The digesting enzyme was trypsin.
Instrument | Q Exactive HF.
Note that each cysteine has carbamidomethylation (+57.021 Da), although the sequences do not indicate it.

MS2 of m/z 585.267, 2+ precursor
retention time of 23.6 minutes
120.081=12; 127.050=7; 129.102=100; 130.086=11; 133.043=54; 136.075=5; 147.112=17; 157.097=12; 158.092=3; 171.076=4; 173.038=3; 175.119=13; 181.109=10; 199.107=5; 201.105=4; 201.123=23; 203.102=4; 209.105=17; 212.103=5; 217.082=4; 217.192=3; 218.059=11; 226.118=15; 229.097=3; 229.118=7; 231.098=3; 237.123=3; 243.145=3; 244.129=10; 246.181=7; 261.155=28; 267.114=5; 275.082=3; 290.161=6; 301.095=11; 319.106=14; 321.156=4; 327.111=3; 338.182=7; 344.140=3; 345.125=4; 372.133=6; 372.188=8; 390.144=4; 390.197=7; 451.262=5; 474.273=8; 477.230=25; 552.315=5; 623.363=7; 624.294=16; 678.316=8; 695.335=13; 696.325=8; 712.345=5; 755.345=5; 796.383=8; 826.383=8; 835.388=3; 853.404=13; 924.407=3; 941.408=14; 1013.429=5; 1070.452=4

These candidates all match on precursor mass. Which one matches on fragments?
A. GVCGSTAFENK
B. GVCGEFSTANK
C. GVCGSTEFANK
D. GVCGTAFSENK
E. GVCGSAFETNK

Candidate D.

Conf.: 0.99
Peak annotations: 120.081 -> imm F, 129.102 -> a2, 130.086 -> y1-17, 133.043 -> imm C(cam), 147.112 -> y1, 157.097 -> b2, 217.082 -> int. SE, 218.059 -> int. CG, 243.145 -> y2-18, 244.129 -> y2-17, 261.155 -> y2, 301.095 -> int. CGT-18, 319.106 -> int. CGT, 372.188 -> y3-18, 390.144 -> int. CGTA, 390.197 -> y3, 477.230 -> y4, 624.294 -> y5, 695.335 -> y6, 796.383 -> y7, 835.388 -> y8-18, 853.404 -> y8, 1013.429 -> y9